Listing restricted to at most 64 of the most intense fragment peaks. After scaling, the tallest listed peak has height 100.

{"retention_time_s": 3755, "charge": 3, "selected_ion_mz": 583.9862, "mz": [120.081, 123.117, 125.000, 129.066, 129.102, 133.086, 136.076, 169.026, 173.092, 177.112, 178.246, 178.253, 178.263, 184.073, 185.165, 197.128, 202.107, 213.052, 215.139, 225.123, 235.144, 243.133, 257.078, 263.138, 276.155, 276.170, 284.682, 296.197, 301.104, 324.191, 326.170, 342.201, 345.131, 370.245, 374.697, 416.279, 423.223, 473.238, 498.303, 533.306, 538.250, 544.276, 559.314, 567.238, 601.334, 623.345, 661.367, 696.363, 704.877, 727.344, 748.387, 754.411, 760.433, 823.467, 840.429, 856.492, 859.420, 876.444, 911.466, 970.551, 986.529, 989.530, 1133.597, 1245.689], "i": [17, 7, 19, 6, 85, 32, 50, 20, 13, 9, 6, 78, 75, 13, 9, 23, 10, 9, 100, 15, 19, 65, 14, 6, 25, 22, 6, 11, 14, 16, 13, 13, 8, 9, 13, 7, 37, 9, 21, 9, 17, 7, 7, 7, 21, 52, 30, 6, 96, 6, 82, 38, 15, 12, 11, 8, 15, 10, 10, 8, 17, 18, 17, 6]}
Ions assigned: 276.155 = y2+ +KE; 423.223 = y3+ +F; 538.250 = y4+ +D; 326.170 = y5++ +L; 748.387 = y6+ +P; 374.697 = y6++; 876.444 = y7+ +Q; 989.530 = y8+ +L; 559.314 = y9++ +K; 1245.689 = y11+ +GA; 623.345 = y11++; 704.877 = y12++ +Y; 754.411 = y13++ +V; 243.133 = b2+ +EL; 342.201 = b3+ +V; 859.420 = y7-NH3+; 696.363 = y12-NH3++; 225.123 = b2-H2O+; 324.191 = b3-H2O+; 544.276 = b5-H2O+; 856.492 = b8-H2O+; 215.139 = a2+; 129.066 = int. GA; 235.144 = int. VY-CO; 263.138 = int. VY; 276.170 = int. FK; 370.245 = int. KLQ; 473.238 = int. PLDF; 601.334 = int. PLDFK; 120.081 = Imm-F; 136.076 = Imm-Y
Match: ELVYGAKLQPLDFKE (prob. 0.99)
PTMs: none | Calculated monoisotopic mass: 1748.9349 Da | Mass error: +1.1 ppm | Intensity explained: 56% | Bond coverage: 11 of 14 | Organism: Homo sapiens | Precursor neutral mass: 1748.937 Da | Stretches of unproven order: E1-L2, G5-A6, K14-E15

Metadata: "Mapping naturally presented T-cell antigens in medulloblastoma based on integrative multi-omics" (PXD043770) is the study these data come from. The biological material was derived from Homo sapiens. Sample conditions: material: brain tumor tissue; clinical group: medulloblastoma; extract: HLA class II immunoprecipitation (Tü39 and L243). Which protease was used? None; the peptides were measured undigested. These are HCD spectra acquired on Orbitrap Fusion Lumos.